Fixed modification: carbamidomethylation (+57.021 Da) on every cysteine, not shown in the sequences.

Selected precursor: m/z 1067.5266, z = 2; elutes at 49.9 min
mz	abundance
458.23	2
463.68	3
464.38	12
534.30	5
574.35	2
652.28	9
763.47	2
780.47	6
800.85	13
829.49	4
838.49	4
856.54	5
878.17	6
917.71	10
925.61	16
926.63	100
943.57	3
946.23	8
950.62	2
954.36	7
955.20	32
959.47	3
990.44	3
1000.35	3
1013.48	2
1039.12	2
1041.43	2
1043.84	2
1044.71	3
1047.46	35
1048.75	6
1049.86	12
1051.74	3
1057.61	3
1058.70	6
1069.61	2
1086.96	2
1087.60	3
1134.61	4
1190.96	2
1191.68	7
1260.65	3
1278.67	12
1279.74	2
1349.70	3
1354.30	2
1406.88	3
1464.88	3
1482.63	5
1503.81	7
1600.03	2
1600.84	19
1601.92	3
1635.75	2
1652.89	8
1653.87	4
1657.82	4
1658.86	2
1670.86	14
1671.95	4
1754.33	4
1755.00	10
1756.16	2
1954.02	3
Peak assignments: {"464.38": "y4+", "652.28": "y6+", "780.47": "y7+", "950.62": "y9+", "1047.46": "y10+", "1134.61": "y11+", "1191.68": "y12+", "1278.67": "y13+", "1349.70": "y14+", "1406.88": "y15+", "1503.81": "y16+", "1600.84": "y17+", "800.85": "y17++", "1657.82": "y18+", "829.49": "y18++", "1755.00": "y19+", "878.17": "y19++", "926.63": "y20++", "955.20": "y21++", "1039.12": "y23++", "534.30": "b7+", "856.54": "b11+", "943.57": "b12+", "1087.60": "b14+", "1670.86": "b20+", "1954.02": "b23+", "763.47": "y7-NH3+", "1260.65": "y13-H2O+", "917.71": "y20-H2O++", "838.49": "b11-H2O+", "925.61": "b12-H2O+", "1069.61": "b14-H2O+", "1464.88": "b18-H2O+", "1652.89": "b20-H2O+", "1058.70": "precursor-H2O++", "1279.74": "y13+ iso1", "1601.92": "y17+ iso1", "1658.86": "y18+ iso1", "1671.95": "b20+ iso1", "1756.16": "y19+ iso1"}
Assignment: GPAGPPGPPGASGSPGLQGMPGER(+6) [0.99]
Chemical formula: C84[13C]6H142N28O30S
Calculated monoisotopic mass: 2133.0369 Da
Precursor error: +0.8 ppm
Bonds covered: 18 of 23
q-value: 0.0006
Source protein: Collagen alpha-1(III) chain (Col3a1, P08121)
Location: 707-730
Species: Mus musculus
Neutral mass: 2133.039 Da
Order not fixed by the main ion series: P2-A3, G16-L17, G19-M20, P21-E23

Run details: The sample was taken from Mus musculus. The protease used was trypsin. Instrument | LTQ Orbitrap. Fragments were measured at unit resolution, so match them within 0.5 m/z.